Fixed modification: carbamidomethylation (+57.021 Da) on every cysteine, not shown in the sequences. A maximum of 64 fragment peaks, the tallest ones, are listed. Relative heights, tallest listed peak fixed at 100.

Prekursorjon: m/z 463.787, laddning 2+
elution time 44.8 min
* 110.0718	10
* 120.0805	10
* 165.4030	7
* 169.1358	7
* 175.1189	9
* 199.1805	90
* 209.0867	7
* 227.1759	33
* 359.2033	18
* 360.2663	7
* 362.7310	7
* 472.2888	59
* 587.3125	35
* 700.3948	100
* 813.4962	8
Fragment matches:
* 175.12 = y1
* 359.20 = y3
* 472.29 = y4
* 587.31 = y5
* 700.39 = y6
* 813.50 = y7
* 227.18 = b2
* 199.18 = a2
Ranking:
1. LIIDLPSR, high
2. LLLVEPSR, very low
Theoretical neutral mass: 925.5597 Da; Share of listed intensity explained: 87%; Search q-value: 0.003; Precursor neutral mass: 925.559 Da; Order taken from the database: P6-S7

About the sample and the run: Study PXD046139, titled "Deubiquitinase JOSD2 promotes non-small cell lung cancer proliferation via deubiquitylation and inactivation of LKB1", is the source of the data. Taxon: Homo sapiens. Conditions of this sample: material: cell lysate affinity pull-down. Protein cleavage by trypsin. Fragmentation was carried out by HCD, with Q Exactive Plus as the instrument.